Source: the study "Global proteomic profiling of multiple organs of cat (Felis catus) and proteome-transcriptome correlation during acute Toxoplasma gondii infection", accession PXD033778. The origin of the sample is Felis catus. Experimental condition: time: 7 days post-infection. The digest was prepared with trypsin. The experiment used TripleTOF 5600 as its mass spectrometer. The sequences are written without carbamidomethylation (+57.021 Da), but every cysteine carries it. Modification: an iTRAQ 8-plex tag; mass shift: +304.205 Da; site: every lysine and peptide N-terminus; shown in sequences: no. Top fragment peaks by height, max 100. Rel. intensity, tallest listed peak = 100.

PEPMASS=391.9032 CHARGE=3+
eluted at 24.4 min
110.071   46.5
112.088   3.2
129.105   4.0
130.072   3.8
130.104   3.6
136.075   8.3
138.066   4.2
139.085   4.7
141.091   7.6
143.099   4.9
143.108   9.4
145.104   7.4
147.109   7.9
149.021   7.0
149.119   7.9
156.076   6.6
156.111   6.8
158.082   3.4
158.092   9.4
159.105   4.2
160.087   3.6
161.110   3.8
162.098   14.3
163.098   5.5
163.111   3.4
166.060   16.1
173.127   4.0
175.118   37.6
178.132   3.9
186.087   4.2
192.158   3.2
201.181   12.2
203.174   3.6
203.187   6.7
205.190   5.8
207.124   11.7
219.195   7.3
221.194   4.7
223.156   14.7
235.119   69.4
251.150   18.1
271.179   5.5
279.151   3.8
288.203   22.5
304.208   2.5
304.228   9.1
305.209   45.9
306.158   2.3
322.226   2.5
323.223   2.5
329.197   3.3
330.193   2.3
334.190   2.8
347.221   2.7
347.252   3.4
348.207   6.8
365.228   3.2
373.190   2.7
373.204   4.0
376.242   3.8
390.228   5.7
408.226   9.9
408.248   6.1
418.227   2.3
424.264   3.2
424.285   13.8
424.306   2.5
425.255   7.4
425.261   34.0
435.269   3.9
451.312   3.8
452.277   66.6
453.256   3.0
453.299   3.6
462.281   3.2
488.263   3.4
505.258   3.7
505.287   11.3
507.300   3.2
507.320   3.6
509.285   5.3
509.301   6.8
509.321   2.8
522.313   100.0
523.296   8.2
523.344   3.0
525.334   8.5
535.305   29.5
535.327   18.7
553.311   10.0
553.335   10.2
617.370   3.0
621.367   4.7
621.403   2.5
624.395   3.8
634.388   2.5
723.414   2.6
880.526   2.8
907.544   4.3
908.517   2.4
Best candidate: FTVPHLR
Confidence in the match: confident, 99%
Elemental formula: C48[13C]7H88N15[15N]O12 | Calculated mass: 1172.6973 Da | Error: -8.1 ppm | Matched intensity: 55% | Bonds covered: 6 of 6 | Protein: Integrin subunit alpha 5 (SLC45A1, A0ABI7ZWH9) | Protein positions: 890-896 | Order taken from the database: none
Peak annotations:
mz,ion
110.071,H immonium
112.088,R-NH3 immonium
158.092,y1-NH3+
175.118,y1+
207.124,internal PH-CO
223.156,internal HL-CO
235.119,internal PH
251.150,internal HL
271.179,y2-NH3+
288.203,y2+
305.209,tag ion
424.285,a1+
425.261,y3+
452.277,b1+
505.287,y4-NH3+
522.313,y4+
525.334,a2+
553.335,b2+
624.395,a3+
634.388,b3-H2O+